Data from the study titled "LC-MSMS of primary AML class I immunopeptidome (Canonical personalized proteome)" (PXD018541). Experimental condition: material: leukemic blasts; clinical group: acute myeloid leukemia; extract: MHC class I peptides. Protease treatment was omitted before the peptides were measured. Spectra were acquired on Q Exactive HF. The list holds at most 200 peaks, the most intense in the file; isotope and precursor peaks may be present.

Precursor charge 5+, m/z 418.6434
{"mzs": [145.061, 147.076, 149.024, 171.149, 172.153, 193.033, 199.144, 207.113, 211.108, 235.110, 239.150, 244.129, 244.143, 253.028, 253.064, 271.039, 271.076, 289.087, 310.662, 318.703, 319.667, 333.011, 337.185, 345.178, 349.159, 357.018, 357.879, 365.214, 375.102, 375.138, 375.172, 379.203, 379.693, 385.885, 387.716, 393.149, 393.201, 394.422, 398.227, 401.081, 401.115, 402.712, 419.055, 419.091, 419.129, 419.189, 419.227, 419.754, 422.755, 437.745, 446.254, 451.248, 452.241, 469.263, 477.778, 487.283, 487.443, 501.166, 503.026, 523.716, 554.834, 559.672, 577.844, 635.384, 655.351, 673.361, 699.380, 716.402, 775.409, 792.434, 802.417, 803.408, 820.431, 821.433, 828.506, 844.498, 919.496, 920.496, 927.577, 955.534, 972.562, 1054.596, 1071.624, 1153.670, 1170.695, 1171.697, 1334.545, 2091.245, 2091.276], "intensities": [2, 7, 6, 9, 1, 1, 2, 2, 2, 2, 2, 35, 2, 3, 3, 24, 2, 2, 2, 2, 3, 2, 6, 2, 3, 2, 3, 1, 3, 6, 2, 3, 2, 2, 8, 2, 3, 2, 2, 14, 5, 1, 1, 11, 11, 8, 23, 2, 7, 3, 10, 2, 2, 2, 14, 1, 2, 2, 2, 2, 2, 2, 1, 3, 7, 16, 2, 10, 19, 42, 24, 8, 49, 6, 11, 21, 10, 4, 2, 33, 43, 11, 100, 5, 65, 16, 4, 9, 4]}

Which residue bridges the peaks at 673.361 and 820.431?
Taking the difference yields 147.070, in agreement with phenylalanine (F), residue mass 147.068.

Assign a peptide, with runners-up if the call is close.
KGKGASGSFVVVQKSRKTPQ 99%

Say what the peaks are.
147.076 (y1), 244.129 (y2), 345.178 (y3), 716.402 (y6), 844.498 (y7), 422.755 (y7^2), 972.562 (y8), 1071.624 (y9), 357.879 (y9^3), 1170.695 (y10), 635.384 (y11^2), 673.361 (b8), 337.185 (b8^2), 820.431 (b9), 919.496 (b10), 699.380 (y6-17), 955.534 (y8-17), 477.778 (y8-18^2), 1054.596 (y9-17), 1153.670 (y10-17), 655.351 (b8-18), 802.417 (b9-18), 803.408 (b9-17), 451.248 (b10-18^2), 792.434 (a9), 145.061 (int SG), 171.149 (int VV-28), 199.144 (int VV), 172.153 (int VV-28 isotope), 821.433 (b9 isotope), 920.496 (b10 isotope), 1171.697 (y10 isotope)

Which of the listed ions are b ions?
b8, b9 and b10.

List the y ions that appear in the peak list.
y1, y2, y3, y6, y7, y8, y9, y10 and y11.

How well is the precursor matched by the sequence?
Theoretical m/z 418.6434; mass error +0.1 ppm.